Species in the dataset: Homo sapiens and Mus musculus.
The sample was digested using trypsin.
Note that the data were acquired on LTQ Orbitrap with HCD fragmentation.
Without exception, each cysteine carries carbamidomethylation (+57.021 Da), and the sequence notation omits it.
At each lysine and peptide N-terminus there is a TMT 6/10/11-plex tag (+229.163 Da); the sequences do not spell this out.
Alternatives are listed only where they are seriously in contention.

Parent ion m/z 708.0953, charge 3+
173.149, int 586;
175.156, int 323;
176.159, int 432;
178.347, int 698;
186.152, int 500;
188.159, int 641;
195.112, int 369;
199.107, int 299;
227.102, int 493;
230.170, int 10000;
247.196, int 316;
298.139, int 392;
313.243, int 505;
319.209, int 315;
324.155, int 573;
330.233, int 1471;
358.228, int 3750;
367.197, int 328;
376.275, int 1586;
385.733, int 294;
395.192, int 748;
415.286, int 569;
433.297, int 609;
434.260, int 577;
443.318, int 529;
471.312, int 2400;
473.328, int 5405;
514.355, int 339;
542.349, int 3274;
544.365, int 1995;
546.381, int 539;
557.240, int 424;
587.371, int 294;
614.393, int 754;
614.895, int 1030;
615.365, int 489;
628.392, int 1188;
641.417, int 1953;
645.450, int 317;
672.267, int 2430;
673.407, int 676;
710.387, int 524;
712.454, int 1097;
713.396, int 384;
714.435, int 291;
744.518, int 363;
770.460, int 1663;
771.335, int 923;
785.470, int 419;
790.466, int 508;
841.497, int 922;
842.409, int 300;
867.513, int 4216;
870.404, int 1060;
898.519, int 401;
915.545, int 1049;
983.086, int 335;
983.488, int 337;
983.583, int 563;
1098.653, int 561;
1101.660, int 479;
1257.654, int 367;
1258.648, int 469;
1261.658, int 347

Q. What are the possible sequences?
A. QLAVAEGKPPEAPK
Estimated confidence: very high, 99%

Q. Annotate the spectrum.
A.
* 195.11 = internal PP
* 199.11 = internal PE-CO
* 227.10 = internal PE
* 230.17 = tag ion
* 298.14 = internal PEA
* 324.16 = internal PPE
* 330.23 = a1
* 358.23 = b1
* 376.28 = y1
* 385.73 = y5^2
* 395.19 = internal PPEA
* 415.29 = internal GK
* 434.26 = y6^2
* 443.32 = a2
* 471.31 = b2
* 473.33 = y2
* 514.36 = a3
* 542.35 = b3
* 544.37 = y3
* 615.37 = internal AEGK
* 628.39 = b8^2
* 641.42 = b4
* 673.41 = y4
* 712.45 = b5
* 770.46 = y5
* 841.50 = b6
* 867.51 = y6
* 898.52 = b7